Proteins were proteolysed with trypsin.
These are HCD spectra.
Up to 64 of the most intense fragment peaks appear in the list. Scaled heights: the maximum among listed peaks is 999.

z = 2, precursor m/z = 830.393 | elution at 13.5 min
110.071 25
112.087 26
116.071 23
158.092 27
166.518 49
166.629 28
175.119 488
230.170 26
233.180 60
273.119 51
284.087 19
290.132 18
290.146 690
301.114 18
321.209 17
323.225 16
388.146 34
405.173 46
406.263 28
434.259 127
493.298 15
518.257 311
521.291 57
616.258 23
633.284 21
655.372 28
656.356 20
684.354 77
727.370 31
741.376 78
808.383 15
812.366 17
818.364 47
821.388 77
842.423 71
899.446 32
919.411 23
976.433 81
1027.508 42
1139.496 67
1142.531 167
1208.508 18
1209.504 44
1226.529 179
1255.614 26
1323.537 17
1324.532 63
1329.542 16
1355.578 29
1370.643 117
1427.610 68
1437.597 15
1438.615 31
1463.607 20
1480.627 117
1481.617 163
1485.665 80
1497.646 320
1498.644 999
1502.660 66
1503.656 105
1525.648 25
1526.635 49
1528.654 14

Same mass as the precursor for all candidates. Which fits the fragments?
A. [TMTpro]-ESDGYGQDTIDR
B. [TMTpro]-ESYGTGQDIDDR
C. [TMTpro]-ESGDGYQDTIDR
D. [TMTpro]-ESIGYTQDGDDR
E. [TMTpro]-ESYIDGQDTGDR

Selected: B, [TMTpro]-ESYGTGQDIDDR. In terms of matched b and y ions, the counts are 8 for A, 21 for B, 8 for C, 10 for D and 10 for E.

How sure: secure
Annotation: 112.087 R-NH3 immonium | 158.092 y1-NH3 | 175.119 y1 | 273.119 y2-NH3 | 290.146 y2 | 301.114 internal GQD | 388.146 y3-NH3 | 405.173 y3 | 406.263 a1 | 434.259 b1 | 493.298 a2 | 518.257 y4 | 521.291 b2 | 616.258 y5-NH3 | 633.284 y5 | 656.356 a3 | 684.354 b3 | 741.376 b4 | 818.364 y7 | 821.388 prec-H2O²⁺ | 842.423 b5 | 899.446 b6 | 919.411 y8 | 976.433 y9 | 1027.508 b7 | 1139.496 y10 | 1142.531 b8 | 1208.508 y11-H2O | 1209.504 y11-NH3 | 1226.529 y11 | 1255.614 b9 | 1370.643 b10 | 1485.665 b11